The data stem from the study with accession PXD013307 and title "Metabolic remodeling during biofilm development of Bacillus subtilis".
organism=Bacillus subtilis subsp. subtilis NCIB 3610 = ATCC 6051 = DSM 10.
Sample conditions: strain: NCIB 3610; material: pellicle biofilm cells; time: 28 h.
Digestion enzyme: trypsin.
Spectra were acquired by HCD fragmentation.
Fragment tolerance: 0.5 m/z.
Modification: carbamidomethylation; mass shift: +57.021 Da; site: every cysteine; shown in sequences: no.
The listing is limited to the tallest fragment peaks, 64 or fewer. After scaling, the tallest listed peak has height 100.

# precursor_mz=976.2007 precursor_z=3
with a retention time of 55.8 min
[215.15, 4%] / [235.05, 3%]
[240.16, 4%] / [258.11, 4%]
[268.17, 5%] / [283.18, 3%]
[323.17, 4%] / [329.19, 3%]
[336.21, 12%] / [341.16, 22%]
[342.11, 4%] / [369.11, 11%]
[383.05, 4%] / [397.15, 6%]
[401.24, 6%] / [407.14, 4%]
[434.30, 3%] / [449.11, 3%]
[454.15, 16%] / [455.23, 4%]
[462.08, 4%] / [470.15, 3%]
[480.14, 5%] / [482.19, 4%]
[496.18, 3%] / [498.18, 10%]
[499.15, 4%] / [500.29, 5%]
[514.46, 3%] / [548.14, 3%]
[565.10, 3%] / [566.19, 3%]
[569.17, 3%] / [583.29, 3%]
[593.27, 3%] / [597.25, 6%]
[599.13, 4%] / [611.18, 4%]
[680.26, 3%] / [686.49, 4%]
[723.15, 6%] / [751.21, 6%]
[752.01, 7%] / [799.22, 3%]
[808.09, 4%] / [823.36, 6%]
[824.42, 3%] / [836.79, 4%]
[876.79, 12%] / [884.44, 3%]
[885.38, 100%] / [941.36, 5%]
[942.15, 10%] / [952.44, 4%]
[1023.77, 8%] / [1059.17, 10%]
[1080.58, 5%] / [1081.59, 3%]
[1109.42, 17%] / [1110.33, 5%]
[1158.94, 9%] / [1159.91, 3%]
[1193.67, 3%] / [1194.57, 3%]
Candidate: not identified